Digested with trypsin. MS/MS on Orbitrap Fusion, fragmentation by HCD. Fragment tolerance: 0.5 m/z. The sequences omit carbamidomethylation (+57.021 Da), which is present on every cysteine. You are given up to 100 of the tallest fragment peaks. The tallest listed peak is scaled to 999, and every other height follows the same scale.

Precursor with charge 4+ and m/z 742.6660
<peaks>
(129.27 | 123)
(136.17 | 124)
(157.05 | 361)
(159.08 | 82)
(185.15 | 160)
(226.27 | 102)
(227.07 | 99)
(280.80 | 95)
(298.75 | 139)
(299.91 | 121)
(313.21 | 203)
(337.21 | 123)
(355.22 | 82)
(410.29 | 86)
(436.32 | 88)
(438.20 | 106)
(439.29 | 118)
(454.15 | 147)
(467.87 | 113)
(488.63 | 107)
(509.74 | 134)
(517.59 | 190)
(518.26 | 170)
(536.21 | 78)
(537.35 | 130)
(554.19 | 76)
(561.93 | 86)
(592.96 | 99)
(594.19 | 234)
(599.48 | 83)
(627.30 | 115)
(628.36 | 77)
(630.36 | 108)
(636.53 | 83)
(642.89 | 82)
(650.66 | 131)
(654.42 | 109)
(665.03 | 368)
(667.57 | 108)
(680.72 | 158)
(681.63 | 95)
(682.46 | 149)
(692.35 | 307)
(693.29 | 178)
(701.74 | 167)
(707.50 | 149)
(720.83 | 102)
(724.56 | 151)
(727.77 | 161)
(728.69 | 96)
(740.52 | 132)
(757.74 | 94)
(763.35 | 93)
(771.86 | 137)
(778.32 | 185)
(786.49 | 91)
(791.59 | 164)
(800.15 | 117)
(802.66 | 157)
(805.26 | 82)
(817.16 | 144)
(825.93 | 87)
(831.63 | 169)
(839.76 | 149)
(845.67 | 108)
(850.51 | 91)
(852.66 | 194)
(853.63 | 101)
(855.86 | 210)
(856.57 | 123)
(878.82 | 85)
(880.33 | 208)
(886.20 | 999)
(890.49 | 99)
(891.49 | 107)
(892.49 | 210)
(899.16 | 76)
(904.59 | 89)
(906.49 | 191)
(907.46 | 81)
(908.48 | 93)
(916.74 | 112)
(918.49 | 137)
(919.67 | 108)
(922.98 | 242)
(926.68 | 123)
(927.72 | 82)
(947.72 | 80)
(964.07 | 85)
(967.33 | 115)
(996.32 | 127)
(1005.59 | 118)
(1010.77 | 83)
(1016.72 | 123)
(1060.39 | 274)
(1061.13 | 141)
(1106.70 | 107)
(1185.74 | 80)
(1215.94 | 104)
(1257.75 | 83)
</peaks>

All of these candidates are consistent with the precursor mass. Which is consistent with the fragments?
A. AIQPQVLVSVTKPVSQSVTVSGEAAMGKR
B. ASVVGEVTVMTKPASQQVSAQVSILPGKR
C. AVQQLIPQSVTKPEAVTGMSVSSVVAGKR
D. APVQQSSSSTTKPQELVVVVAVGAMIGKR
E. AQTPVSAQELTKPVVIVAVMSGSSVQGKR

Candidate A.

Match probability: 0.99
Matched peaks:
- a(2) or y(1)-H2O, 157.05
- b(2), 185.15
- b(3), 313.21
- b(4), 410.29
- y(16)^3+, 536.21
- y(11)^2+, 554.19
- y(17)^2+, 852.66
- y(26)^3+, 886.20
- y(9), 906.49
- y(9) isotope, 907.46
- y(18)^2+, 916.74
- y(19)^2+, 967.33
- y(10), 1005.59
- y(20)^2+, 1016.72
- y(21)^2+, 1060.39
- y(11), 1106.70
- y(24)^2+, 1215.94